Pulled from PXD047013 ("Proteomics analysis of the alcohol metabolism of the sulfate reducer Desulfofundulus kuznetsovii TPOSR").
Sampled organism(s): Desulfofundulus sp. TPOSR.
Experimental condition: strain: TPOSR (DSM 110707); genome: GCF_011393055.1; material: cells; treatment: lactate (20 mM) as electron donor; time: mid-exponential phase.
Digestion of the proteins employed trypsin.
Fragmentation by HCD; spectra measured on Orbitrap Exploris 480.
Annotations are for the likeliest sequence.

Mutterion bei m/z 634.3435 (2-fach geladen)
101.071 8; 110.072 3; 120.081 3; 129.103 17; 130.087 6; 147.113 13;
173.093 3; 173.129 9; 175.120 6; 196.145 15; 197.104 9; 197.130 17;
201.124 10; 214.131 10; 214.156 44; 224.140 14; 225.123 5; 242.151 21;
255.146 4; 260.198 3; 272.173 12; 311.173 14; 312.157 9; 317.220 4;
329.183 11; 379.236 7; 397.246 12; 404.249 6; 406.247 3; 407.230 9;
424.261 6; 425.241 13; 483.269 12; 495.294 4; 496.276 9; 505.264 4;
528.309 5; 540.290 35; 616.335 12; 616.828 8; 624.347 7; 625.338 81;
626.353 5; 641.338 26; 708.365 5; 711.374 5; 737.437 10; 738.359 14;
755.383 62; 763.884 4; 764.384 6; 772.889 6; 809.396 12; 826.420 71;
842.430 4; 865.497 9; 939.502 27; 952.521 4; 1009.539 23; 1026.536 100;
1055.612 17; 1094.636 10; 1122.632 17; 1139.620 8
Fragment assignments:
ion	m/z
y1	175.120
y2	272.173
y4	483.269
y5	540.290
y6	641.338
y7	755.383
y8	826.420
y9	939.502
y10	1026.536
y11	1139.620
b2	242.151
b3	329.183
y2-NH3	255.146
y7-NH3	738.359
y8-NH3	809.396
y10-NH3²⁺	505.264
b2-H2O	224.140
b2-NH3	225.123
b3-H2O	311.173
b3-NH3	312.157
b4-H2O	424.261
b4-NH3	425.241
b5-H2O	495.294
b5-NH3	496.276
b7-NH3	711.374
a1	101.071
a2	214.156
prec-H2O²⁺	625.338
LS-CO internal	173.129
LS internal	201.124
Candidate peptides:
1. QLSLANTGPNPR (confidence 99%)
Modified residues: none
Molecular formula: C53H90N18O18
Theoretical neutral mass: 1266.6680 Da
Precursor mass error: +3.5 ppm
Explained intensity: 69%
Bond coverage: 10 of 11
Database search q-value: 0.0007
Termini: one end was not made by the enzyme
Order not fixed by the main ion series: P9-N10